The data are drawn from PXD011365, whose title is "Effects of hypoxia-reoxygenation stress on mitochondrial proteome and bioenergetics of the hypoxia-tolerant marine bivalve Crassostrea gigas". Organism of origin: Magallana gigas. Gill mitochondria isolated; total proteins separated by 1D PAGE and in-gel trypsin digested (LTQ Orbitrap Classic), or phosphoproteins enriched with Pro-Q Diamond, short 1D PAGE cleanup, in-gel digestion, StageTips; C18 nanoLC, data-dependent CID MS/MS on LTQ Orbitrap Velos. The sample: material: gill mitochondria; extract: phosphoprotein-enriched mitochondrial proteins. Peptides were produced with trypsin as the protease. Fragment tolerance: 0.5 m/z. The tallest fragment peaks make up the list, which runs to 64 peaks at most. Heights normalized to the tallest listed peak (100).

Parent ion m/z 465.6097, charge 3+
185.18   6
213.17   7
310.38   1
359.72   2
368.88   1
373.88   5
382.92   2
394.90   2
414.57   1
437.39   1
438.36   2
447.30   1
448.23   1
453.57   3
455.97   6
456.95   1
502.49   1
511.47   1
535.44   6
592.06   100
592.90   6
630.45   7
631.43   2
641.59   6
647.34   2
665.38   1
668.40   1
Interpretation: IVIELPHFASLR
Probability correct: 99%
Mods: none; Monoisotopic mass: 1393.8082 Da; Explained intensity: 71%; Order taken from the database: E4-R12
Ion assignments:
185.18   6 <a2>
213.17   7 <b2>
310.38   1 <?>
359.72   2 <?>
368.88   1 <?>
373.88   5 <?>
382.92   2 <?>
394.90   2 <?>
414.57   1 <?>
437.39   1 <?>
438.36   2 <?>
447.30   1 <?>
448.23   1 <?>
453.57   3 <?>
455.97   6 <?>
456.95   1 <?>
502.49   1 <?>
511.47   1 <?>
535.44   6 <y9(2+)>
592.06   100 <y10(2+)>
592.90   6 <?>
630.45   7 <?>
631.43   2 <?>
641.59   6 <y11(2+)>
647.34   2 <?>
665.38   1 <?>
668.40   1 <?>